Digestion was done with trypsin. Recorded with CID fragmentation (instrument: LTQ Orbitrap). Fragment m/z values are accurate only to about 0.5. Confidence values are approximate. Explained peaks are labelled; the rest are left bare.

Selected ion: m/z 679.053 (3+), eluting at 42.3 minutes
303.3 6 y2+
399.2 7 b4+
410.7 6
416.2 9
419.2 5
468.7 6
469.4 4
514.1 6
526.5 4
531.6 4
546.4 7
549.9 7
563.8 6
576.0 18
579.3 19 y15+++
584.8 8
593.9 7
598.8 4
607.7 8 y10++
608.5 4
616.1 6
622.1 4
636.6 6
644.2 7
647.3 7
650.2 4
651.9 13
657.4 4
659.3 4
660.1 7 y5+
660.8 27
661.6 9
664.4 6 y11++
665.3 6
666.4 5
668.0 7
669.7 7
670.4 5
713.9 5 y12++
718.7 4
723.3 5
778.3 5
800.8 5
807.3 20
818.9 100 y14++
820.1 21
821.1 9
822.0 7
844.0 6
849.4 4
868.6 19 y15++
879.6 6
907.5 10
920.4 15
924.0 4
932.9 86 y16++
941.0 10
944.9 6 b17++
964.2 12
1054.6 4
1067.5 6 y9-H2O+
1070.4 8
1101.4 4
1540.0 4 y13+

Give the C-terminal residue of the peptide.
That is lysine (K).

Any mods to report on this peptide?
None.

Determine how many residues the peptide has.
The peptide has 18 residues.

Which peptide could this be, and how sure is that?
{"AVEVPLVIENPTLWNGRK": "99%"}

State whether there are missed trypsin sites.
1, located after R17.

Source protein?
Beta-galactosidase (C8U37_11660, A0A2T5IG11), residues 228 to 245.